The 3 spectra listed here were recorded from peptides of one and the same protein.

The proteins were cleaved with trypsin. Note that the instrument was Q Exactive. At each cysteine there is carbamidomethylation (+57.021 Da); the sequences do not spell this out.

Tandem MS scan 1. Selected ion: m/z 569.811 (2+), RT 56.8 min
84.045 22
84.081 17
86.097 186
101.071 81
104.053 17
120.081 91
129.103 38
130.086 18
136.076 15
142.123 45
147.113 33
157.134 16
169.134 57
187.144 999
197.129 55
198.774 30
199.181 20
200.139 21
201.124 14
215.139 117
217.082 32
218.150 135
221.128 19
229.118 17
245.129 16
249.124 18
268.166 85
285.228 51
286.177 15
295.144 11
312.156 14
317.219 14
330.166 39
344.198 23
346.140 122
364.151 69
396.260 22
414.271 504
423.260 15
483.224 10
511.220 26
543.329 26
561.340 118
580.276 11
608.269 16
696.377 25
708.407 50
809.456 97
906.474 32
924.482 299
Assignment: TIDTFFPVAK
Est. probability: 99%
Runners-up: none
Peak labels:
y1 147.113
y2 218.150
y3 317.219
y4 414.271
y5 561.340
y6 708.407
y7 809.456
y8 924.482
b2 215.139
b3 330.166
y1-H2O 129.103
y1-NH3 130.086
y2-H2O 200.139
y2-NH3 201.124
y4-H2O 396.260
y8-H2O 906.474
b2-H2O 197.129
b3-H2O 312.156
a2 187.144
int(DT) 217.082
int(TF-CO) 221.128
int(ID) 229.118
int(FP) 245.129
int(TF) 249.124
int(PVA) 268.166
int(FF) 295.144
int(FPV) 344.198
int(DTF-H2O) 346.140
int(DTF) 364.151
int(DTFF) 511.220
K-NH3 immonium 84.081
L/I immonium 86.097
F immonium 120.081

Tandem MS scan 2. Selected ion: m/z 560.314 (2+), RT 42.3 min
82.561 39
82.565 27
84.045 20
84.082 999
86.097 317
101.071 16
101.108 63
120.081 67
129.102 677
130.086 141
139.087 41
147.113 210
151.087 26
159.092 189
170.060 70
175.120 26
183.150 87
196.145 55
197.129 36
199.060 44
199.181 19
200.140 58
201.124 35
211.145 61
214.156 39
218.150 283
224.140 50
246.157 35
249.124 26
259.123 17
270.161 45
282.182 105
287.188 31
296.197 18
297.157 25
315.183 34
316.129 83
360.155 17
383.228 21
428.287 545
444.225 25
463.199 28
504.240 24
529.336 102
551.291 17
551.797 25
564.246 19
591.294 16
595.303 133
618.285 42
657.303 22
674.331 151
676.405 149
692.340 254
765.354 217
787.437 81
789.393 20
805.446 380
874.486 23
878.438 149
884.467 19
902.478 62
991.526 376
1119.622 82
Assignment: KWEFTPIAK
Est. probability: 99%
Runners-up: none
Peak labels:
y1 147.113
y2 218.150
y4 428.287
y5 529.336
y6 676.405
y7 805.446
y8 991.526
b2 315.183
b3 444.225
b4 591.294
b5 692.340
b6 789.393
b7 902.478
y1-H2O 129.102
y1-NH3 130.086
y2-H2O 200.140
y2-NH3 201.124
y7-H2O 787.437
b5-H2O 674.331
b7-H2O 884.467
a1 101.108
a2 287.188
a7 874.486
p-NH3++ 551.797
p 1119.622
int(PI-CO) 183.150
int(PI) 211.145
int(FT) 249.124
int(PIA) 282.182
int(WE) 316.129
int(TPIA) 383.228
int(WEF) 463.199
int(WEFT) 564.246
E-H2O immonium 84.045
K-NH3 immonium 84.082
L/I immonium 86.097
F immonium 120.081
W immonium 159.092

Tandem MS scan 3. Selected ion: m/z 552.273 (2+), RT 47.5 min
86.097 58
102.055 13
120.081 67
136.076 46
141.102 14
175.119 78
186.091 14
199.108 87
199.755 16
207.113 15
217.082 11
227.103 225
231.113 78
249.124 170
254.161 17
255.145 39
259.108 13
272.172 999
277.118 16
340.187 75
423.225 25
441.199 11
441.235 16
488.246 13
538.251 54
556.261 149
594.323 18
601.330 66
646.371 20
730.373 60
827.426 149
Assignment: EFPELTDPR
Est. probability: 99%
Runners-up: none
Peak labels:
y1 175.119
y2 272.172
y4 488.246
y5 601.330
y6 730.373
y7 827.426
b2 277.118
y2-H2O 254.161
y2-NH3 255.145
b2-H2O 259.108
a1 102.055
a2 249.124
int(PE-CO) 199.108
int(TD) 217.082
int(PE) 227.103
int(PEL) 340.187
int(PELT) 441.235
int(PELTD) 556.261
L/I immonium 86.097
F immonium 120.081

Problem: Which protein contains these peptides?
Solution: V-type ATP synthase alpha chain (atpA, A0A0B7GVM1, Treponema phagedenis).

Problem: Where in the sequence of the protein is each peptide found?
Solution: KWEFTPIAK (120-128), TIDTFFPVAK (222-231), EFPELTDPR (279-287).

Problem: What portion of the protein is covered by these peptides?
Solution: Out of 591 residues, 28; that is 5%.